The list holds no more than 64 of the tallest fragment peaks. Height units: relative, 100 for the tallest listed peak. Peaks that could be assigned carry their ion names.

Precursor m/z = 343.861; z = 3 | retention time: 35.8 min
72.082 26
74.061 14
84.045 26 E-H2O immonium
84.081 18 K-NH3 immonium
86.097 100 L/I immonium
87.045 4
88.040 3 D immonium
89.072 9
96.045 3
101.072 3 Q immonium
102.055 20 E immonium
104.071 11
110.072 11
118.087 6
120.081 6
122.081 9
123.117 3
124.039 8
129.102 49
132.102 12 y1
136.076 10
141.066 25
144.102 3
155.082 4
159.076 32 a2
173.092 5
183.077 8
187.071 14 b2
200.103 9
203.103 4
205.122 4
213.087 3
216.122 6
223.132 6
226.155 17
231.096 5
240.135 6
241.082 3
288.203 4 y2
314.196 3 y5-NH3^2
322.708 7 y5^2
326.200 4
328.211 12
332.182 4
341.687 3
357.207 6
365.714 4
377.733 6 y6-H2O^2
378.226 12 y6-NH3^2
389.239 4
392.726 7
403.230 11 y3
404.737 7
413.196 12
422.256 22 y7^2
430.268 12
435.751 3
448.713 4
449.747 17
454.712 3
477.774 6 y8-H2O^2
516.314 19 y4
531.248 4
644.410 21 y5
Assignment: GEAQKIDRL (moderate) / GEAQKVERL (very low)
Precursor neutral mass: 1028.561 Da

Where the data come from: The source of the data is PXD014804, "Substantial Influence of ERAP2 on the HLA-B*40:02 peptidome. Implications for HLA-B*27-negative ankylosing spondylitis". Sample from Homo sapiens. Conditions of this sample: strain: HMy2.C1R transfected with HLA-B*40:02; material: B lymphoblastoid cells; extract: HLA class I-bound peptides (W6/32 immunoaffinity, acid elution). Protease treatment was omitted before the peptides were measured. Instrument: Q Exactive (fragmentation by HCD).